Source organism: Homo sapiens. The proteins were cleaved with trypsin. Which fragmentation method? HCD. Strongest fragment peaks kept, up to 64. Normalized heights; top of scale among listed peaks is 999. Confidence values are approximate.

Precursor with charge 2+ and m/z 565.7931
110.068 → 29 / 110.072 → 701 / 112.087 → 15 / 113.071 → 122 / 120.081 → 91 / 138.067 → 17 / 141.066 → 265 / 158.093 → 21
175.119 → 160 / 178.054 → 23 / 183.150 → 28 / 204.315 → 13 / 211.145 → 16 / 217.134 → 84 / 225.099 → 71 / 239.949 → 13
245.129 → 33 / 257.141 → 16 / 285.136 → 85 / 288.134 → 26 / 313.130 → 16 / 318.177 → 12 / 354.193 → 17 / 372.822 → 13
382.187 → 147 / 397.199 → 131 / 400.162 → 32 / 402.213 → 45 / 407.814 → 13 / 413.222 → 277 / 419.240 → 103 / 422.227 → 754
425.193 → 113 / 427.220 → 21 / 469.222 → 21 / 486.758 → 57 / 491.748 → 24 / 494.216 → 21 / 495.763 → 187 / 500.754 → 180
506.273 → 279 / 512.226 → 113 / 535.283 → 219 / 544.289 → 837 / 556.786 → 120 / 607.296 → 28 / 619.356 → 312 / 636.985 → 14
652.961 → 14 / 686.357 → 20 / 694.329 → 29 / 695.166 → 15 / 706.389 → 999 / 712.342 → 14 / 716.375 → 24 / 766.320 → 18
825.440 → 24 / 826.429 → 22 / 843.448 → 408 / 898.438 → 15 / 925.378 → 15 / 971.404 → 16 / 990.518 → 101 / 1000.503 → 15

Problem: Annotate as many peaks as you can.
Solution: 175.119 = y1+ | 419.240 = y3+ | 506.273 = y4+ | 619.356 = y5+ | 706.389 = y6+ | 843.448 = y7+ | 422.227 = y7++ | 990.518 = y8+ | 495.763 = y8++ | 141.066 = b1+ | 288.134 = b2+ | 425.193 = b3+ | 512.226 = b4+ | 712.342 = b6+ | 158.093 = y1-NH3+ | 402.213 = y3-NH3+ | 245.129 = y4-NH3++ | 825.440 = y7-H2O+ | 826.429 = y7-NH3+ | 413.222 = y7-H2O++ | 486.758 = y8-H2O++ | 494.216 = b4-H2O+ | 607.296 = b5-H2O+ | 694.329 = b6-H2O+ | 113.071 = a1+ | 397.199 = a3+ | 556.786 = precursor-H2O++ | 225.099 = internal-HS | 257.141 = internal-FH-CO | 285.136 = internal-FH | 110.072 = H immonium | 112.087 = R-NH3 immonium | 120.081 = F immonium

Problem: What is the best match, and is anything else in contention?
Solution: [+43.0058]-PFHSLSPFR (0.99)

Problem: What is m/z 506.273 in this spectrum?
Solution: That's y4+ at m/z 506.273, in other words the last 4 residues (SPFR), charge 1+.

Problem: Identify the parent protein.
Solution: Zinc finger protein 136 (ZNF136, P52737), residues 400 to 408.